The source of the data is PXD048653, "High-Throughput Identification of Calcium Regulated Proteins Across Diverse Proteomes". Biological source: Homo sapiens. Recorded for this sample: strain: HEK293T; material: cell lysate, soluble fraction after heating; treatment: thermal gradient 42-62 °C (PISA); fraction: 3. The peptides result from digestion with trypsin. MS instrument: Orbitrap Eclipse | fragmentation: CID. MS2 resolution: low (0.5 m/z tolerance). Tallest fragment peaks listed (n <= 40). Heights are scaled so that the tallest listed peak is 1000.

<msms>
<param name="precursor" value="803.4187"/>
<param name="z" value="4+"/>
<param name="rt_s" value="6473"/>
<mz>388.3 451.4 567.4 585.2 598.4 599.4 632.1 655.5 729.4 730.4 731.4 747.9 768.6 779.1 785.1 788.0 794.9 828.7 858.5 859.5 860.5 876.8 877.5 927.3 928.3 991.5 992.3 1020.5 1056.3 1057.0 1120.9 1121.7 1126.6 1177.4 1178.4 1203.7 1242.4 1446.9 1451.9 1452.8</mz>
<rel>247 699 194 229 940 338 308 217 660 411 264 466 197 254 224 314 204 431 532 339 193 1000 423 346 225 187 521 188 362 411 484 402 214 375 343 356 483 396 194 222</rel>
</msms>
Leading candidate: [+304.2071]-QITEEDLEGK[+304.2071]TEEEIEMM[+15.9949]K[+304.2071] (95%)
PTMs: a TMTpro tag on the N-terminus, a TMTpro tag on K10, oxidation on M18 and a TMTpro tag on K19
Chemical formula: C118[13C]21H231N25[15N]6O49S2
Error: -1.5 ppm
Backbone bonds with an ion: 11 of 18
Organism: Homo sapiens
Residues the ladder does not order: Q1-D6, E8-K10
Matched peaks:
* 876.8 = b10^2
* 598.4 = y2
* 451.4 = y1
* 729.4 = y3
* 858.5 = y4
* 1120.9 = b14^2
* 1177.4 = b15^2
* 1056.3 = b13^2
* 927.3 = b11^2
* 859.5 = y4 M+1
* 599.4 = y2 M+1
* 567.4 = b7^2
* 1020.5 = b6
* 991.5 = b12^2